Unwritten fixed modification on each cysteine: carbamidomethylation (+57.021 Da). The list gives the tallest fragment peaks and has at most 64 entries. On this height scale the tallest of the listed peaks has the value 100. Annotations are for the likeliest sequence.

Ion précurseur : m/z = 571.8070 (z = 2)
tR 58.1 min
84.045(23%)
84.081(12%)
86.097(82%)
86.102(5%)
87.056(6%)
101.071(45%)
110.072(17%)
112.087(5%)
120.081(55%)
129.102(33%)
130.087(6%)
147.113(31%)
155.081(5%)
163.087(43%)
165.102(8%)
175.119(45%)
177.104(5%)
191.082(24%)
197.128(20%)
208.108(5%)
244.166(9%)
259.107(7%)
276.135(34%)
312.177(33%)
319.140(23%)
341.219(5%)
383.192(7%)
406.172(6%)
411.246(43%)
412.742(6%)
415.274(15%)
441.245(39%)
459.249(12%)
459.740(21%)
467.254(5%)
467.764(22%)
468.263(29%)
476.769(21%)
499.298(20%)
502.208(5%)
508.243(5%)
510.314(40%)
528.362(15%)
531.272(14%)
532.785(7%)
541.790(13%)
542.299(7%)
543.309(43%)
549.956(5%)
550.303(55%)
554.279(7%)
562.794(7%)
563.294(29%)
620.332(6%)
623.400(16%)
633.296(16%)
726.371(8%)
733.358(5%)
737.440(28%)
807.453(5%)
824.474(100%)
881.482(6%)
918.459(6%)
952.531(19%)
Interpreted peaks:
175.119 → y1 +R
312.177 → y2 +H
411.246 → y3 +V
510.314 → y4 +V
623.400 → y5 +L
737.440 → y6 +N
824.474 → y7 +S
412.742 → y7²⁺
952.531 → y8 +Q
476.769 → y8²⁺
191.082 → b1 +(carb)-F
319.140 → b2 +Q
406.172 → b3 +S
633.296 → b5 +NL
807.453 → y7-NH3
467.764 → y8-H2O²⁺
502.208 → b4-H2O
163.087 → a1
563.294 → precursor-NH3²⁺
84.045 → imm Q-NH3
86.097 → imm L/I
87.056 → imm N
101.071 → imm Q
110.072 → imm H
112.087 → imm R-NH3
120.081 → imm F
Call: (carb)-FQSNLVVHR
Assignment confidence: secure, 99%
Monoisotopic mass: 1141.5992 Da | Precursor error: +0.2 ppm | Matched intensity: 58% | Protein match: BCL11 transcription factor A (BCL11A, Q9H165) | Residues: 388-396 | Order taken from the database: none

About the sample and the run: This sample is of Homo sapiens origin. The sample: strain: U2OS; treatment: hydroxyurea; time: 2 h; extract: His10-SUMO-2 conjugate purification (denaturing). Proteolysis was carried out with trypsin. These are HCD spectra.